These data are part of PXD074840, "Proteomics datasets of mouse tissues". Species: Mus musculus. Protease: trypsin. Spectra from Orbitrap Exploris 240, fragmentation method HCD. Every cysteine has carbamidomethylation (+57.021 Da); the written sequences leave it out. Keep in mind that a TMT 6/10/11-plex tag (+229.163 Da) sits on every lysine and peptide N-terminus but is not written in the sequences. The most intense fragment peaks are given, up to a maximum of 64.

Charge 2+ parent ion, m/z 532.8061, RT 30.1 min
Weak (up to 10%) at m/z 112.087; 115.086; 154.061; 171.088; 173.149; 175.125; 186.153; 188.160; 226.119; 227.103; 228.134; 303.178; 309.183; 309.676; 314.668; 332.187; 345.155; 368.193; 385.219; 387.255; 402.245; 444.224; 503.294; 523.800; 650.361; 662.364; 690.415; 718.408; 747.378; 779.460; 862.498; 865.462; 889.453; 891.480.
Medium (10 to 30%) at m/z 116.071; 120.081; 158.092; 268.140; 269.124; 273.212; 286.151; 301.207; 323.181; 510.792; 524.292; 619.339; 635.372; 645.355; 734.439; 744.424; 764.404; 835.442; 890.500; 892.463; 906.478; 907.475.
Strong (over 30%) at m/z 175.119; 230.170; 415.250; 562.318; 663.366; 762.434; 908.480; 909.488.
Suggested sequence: ANFTVQR (0.99)
Formula: C44[13C]4H78N13[15N]O13
Share of listed intensity explained: 58%
Bond coverage: 6 of 6
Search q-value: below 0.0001
Protein's organism: Mus musculus
Neutral mass: 1063.598 Da
Residues whose order the peaks leave open: none
Identified fragments:
y1 175.119
y2 303.178
y3 402.245
y4 503.294
y5 650.361
y6 764.404
b1 301.207
b2 415.250
b3 562.318
b4 663.366
b5 762.434
b6 890.500
y1-NH3 158.092
y2-NH3 286.151
y3-NH3 385.219
y6-NH3 747.378
b4-H2O 645.355
b5-H2O 744.424
a1 273.212
a2 387.255
a4 635.372
a5 734.439
a6 862.498
prec-H2O^2 523.800
prec-NH3^2 524.292
VQ internal 228.134
immonium R-NH3 112.087
immonium F 120.081
whole tag 230.170